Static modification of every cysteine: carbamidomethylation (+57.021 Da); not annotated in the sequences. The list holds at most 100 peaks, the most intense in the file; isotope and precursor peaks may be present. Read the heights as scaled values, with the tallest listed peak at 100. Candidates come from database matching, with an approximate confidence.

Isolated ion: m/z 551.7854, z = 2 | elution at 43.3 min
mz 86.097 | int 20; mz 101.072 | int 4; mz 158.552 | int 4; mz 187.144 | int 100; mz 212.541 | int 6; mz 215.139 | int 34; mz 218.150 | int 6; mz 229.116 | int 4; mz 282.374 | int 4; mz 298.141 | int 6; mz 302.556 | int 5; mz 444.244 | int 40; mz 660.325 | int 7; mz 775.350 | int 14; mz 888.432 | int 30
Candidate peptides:
#1 TLIDTDPEAK (almost certain)
Mods: none; Calculated monoisotopic mass: 1101.5554 Da; Cleavages seen: 5 of 9; From protein: DNA polymerase III subunit alpha (MLI01_10690, A0A4Y4B7F9); Residues whose order the peaks leave open: T1-L2, T5-D6, P7-E8, A9-K10
Interpreted peaks: y2 218.150; y4 444.244; y6 660.325; y7 775.350; y8 888.432; b2 215.139; a2 187.144; PEA internal 298.141; imm L/I 86.097

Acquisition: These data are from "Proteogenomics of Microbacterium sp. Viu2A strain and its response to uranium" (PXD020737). The sample was obtained from Microbacterium sp. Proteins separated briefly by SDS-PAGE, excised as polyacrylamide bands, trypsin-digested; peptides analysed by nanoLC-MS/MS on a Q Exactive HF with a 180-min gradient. Conditions of this sample: strain: Viu2A. Protease for the digest: trypsin. Recorded on Q Exactive HF.